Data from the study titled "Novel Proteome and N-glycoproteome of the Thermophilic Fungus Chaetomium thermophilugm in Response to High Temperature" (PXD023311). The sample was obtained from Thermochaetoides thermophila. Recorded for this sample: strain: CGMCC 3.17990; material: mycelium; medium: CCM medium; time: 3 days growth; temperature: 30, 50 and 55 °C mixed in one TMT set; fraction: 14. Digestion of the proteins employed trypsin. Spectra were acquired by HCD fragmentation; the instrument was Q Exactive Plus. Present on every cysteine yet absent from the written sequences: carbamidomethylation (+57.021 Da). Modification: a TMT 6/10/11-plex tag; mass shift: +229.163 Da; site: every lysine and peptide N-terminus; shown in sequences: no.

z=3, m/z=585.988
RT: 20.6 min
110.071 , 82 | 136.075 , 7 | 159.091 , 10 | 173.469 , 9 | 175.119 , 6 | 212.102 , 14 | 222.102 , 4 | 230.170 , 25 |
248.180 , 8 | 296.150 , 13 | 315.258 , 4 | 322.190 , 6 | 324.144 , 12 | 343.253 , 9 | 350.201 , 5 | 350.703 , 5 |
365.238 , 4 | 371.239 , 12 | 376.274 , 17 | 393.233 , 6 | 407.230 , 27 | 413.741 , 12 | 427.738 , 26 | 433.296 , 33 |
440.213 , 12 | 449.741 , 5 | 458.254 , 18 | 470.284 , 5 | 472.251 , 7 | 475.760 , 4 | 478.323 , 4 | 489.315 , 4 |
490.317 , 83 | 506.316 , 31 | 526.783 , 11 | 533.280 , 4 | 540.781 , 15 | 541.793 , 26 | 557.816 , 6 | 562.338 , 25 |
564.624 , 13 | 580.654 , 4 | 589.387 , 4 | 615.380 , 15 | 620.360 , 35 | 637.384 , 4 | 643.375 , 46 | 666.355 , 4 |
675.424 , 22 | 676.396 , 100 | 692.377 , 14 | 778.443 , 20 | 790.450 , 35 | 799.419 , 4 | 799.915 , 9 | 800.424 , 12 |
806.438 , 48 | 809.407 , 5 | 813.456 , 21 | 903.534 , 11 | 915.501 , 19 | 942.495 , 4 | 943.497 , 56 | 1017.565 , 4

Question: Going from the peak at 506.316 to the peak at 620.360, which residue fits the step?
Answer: Here the gap is 114.044, a match for asparagine (N) with its residue mass of 114.043.

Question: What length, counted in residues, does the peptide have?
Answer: Residues: 10.

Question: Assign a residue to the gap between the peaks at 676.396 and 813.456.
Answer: The observed gap, 137.060, agrees with the residue mass of histidine (H), 137.059.

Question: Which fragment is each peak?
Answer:
376.274 → y1
433.296 → y2
490.317 → y3
676.396 → y4
813.456 → y5
407.230 → y5^2+
475.760 → y6^2+
393.233 → b1
506.316 → b2
620.360 → b3
806.438 → b4
943.497 → b5
472.251 → b5^2+
540.781 → b6^2+
365.238 → a1
478.323 → a2
778.443 → a4
915.501 → a5
296.150 → internal WH-CO
324.144 → internal WH
110.071 → imm(H)
136.075 → imm(Y)
159.091 → imm(W)
230.170 → whole tag

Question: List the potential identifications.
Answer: YLNWHHWGGK [near certain, 99%]